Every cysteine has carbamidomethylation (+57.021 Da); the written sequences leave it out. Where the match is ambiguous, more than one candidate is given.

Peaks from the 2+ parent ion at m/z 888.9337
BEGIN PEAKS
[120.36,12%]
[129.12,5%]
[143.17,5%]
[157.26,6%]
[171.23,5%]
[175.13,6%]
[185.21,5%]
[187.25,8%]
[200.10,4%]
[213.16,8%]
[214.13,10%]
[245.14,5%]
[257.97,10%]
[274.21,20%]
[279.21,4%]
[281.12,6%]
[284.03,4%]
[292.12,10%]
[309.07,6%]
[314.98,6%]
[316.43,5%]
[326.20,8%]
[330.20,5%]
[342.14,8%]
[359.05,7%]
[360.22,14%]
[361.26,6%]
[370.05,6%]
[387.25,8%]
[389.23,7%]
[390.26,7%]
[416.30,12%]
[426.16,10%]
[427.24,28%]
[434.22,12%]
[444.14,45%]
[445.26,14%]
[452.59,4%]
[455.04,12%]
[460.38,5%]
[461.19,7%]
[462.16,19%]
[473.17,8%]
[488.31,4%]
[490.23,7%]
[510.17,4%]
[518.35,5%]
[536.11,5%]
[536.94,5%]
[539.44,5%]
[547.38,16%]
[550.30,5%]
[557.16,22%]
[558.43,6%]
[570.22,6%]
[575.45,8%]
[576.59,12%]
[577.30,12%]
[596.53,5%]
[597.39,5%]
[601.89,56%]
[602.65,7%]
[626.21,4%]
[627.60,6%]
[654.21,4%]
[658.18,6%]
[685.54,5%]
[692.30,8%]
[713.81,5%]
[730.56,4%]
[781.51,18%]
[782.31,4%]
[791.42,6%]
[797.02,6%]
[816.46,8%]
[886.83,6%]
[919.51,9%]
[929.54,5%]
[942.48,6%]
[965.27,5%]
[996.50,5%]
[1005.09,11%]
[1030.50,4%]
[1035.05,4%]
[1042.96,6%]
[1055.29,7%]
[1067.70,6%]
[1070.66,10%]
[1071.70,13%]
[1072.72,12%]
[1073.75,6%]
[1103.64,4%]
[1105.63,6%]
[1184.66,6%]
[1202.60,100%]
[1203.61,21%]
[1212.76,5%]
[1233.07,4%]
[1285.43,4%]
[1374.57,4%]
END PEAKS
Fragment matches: 175.13 (y1 +R) | 274.21 (y2 +V) | 389.23 (y3 +D) | 577.30 (y5 +GM) | 692.30 (y6 +D) | 791.42 (y7 +V) | 919.51 (y8 +Q) | 1105.63 (y10 +GE) | 1202.60 (y11 +P) | 601.89 (y11++) | 171.23 (b2 +GL) | 257.97 (b3 +S) | 462.16 (b5 +FG) | 575.45 (b6 +I) | 1030.50 (y9-H2O) | 1184.66 (y11-H2O) | 387.25 (b4-H2O) | 444.14 (b5-H2O) | 557.16 (b6-H2O) | 1067.70 (b11-H2O) | 143.17 (a2) | 434.22 (a5) | 547.38 (a6) | 445.26 (b5-H2O isotope) | 1203.61 (y11 isotope)
Top hit: GLSFGIPGEQVDGMDVR
Probability correct: 99%
Modifications: none
Calculated monoisotopic mass: 1775.8512 Da
Mass error: +0.9 ppm
Explained intensity: 45%
Cleavages seen: 12 of 16
Taxon: Methylorubrum extorquens
Order not fixed by the main ion series: G1-L2, F4-G5, G8-E9, G13-M14

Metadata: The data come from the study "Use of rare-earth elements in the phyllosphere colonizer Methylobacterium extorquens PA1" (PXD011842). The sample material stems from Methylorubrum extorquens PA1. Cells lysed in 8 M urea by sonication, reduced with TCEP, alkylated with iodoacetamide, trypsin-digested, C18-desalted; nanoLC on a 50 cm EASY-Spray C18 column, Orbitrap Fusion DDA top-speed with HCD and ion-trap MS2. Experimental condition: strain: PA1; material: bacterial cells. The digestion used trypsin. Precursors were fragmented using HCD; instrument: Orbitrap Fusion. Low-resolution MS/MS; allow 0.5 m/z on fragment masses.